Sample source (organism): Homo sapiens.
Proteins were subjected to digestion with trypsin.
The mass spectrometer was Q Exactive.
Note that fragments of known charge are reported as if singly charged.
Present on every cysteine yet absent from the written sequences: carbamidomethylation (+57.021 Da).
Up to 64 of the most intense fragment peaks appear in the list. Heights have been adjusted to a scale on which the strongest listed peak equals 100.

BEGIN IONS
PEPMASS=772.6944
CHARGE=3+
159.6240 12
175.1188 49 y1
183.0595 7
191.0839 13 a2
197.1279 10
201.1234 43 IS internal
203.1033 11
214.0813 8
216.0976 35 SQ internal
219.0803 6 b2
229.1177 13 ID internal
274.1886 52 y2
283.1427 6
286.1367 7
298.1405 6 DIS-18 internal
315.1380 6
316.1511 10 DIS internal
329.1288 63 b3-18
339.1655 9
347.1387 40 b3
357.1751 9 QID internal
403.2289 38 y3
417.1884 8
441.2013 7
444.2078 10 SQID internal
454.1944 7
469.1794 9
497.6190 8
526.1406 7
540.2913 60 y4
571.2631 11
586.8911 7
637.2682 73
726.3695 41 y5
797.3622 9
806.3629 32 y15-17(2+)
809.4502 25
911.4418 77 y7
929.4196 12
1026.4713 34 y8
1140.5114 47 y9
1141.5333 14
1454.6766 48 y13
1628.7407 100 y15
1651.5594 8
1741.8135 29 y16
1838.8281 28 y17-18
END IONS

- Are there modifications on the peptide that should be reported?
  The answer is no.

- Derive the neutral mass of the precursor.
  The neutral mass is 2315.061 Da, from (m/z − 1.00728) × 3.

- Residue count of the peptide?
  21 residues long.

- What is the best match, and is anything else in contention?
  MSQIDISSGSGLNDGQWHEVR
Conf.: 99%

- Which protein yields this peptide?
  Contactin-associated protein-like 2 (CNTNAP2, Q9UHC6), residues 442 to 462.

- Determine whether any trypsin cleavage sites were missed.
  None present.